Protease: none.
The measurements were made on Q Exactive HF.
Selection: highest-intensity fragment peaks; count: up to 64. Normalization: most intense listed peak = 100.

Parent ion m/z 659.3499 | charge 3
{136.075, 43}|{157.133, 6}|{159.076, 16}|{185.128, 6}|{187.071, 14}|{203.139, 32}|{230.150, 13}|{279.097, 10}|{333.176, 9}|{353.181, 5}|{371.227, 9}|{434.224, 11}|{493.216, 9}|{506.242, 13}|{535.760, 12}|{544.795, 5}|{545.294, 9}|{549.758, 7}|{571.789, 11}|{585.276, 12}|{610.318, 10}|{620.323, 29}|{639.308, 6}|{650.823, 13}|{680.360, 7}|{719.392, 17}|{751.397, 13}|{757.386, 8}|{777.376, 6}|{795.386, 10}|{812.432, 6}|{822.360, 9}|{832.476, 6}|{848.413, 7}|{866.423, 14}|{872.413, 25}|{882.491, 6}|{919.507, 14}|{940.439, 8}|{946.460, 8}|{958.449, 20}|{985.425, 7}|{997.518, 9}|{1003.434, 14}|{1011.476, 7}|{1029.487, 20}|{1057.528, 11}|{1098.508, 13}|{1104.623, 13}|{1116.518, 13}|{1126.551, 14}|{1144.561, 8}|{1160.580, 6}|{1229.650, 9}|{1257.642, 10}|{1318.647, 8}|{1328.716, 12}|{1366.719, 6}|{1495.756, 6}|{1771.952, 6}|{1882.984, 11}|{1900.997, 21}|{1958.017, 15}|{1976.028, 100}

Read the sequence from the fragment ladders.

The 3+ precursor ion, m/z 659.3499, has neutral mass 1975.028 Da.

y series, read from the C-terminus, starting from water plus a proton (19.018):
y? 333.176: +314.158 = perhaps K + W (order unknown)
y? 434.224: +101.048 = T
y? 620.323: +186.099 = perhaps W, or S + V (order unknown)
y? 719.392: +99.069 = V
y? 832.476: +113.084 = L/I
y? 919.507: +87.031 = S
y? 1104.623: +185.116 = perhaps G + K (order unknown)
y? 1366.719: +262.096 = perhaps D + F, or M + M (order unknown)
y? 1495.756: +129.037 = E
From the last y ion up to MH+: 480.28 = a gap, not read here

From a start of one proton (1.007), the b ions read from the N-terminal end:
b? 353.181: +352.174 = a gap, not read here
b? 610.318: +257.137 = perhaps E + K, or R + T (order unknown)
b? 757.386: +147.068 = F
b? 872.413: +115.027 = D
b? 1057.528: +185.115 = perhaps G + K (order unknown)
b? 1144.561: +87.033 = S
b? 1257.642: +113.081 = L/I
b? 1771.952: +514.310 = a gap, not read here
b? 1900.997: +129.045 = E
Delta mass, final b ion to full peptide (MH+ minus water): 57.03 = G

The complement of y 1495.756 lies 128.11 from b 353.181: K
The complement of y 333.176 lies 128.09 from b 1771.952: K

Together the steps give (352.174 Da)KEFD(185.115 Da)SLV(186.099 Da)TKEG, with each open stretch written as its mass. L stands for leucine or isoleucine, which have the same mass.

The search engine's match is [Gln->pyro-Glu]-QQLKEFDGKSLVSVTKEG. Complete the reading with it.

[Gln->pyro-Glu]-QQL weighs 352.175, for the gap of 352.174.
GK weighs 185.116, for the gap of 185.115.
SV weighs 186.100, for the gap of 186.099.
Its calculated mass is 1975.026 Da, and the precursor gives 1975.028.

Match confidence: confident
Peak annotations: 187.071 y(2)-18, 333.176 y(3), 353.181 b(3), 371.227 internal LKE, 434.224 y(4), 610.318 b(5), 620.323 y(6), 719.392 y(7), 757.386 b(6), 812.432 y(15)^2, 832.476 y(8), 872.413 b(7), 919.507 y(9), 1057.528 b(9), 1104.623 y(11), 1126.551 b(10)-18, 1144.561 b(10), 1229.650 a(11), 1257.642 b(11), 1366.719 y(13), 1495.756 y(14), 1771.952 b(16), 1882.984 b(17)-18, 1900.997 b(17), 1976.028 prec